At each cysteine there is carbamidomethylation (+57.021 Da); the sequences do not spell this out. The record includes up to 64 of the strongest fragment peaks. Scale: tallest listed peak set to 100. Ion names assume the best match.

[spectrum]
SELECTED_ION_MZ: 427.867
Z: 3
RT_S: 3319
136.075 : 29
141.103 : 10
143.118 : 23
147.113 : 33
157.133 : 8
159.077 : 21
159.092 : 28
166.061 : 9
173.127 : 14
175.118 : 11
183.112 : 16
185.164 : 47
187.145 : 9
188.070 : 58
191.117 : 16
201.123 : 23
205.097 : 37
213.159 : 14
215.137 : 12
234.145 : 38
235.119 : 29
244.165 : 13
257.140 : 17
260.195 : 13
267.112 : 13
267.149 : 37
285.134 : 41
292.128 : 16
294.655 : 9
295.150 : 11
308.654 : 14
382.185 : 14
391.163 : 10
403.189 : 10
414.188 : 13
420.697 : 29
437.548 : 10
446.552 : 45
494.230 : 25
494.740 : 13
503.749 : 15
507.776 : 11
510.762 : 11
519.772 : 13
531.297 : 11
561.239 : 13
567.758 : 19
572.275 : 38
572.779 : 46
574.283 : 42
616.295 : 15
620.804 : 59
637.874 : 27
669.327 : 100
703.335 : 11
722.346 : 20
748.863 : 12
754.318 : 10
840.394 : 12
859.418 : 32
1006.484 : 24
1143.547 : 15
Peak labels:
147.11  y1
234.15  y2
267.15  a2
295.15  b2
403.19  b6(2+)
420.70  y7(2+)
494.23  y8(2+)
567.76  y9(2+)
574.28  y5
703.34  y6
840.39  y7
Best candidate: FFFHEPQDSK (confidence 99%)
PTMs: none
Theoretical neutral mass: 1280.5826 Da
Share of listed intensity explained: 19%
Backbone bonds with an ion: 8 of 9
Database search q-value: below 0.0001
Species: Cricetulus griseus
Residues the ladder does not order: Q7-D8

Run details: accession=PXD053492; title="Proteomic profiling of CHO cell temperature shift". organism=Cricetulus griseus. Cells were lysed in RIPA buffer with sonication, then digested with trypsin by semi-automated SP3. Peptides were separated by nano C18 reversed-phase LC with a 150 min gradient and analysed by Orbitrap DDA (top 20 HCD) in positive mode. Sample conditions: strain: CHO-K1 (monoclonal antibody producing); material: cells; medium: SFM-II; treatment: 37 °C (no shift). The peptides come from proteins digested with trypsin. MS/MS on Orbitrap Eclipse, fragmentation by HCD.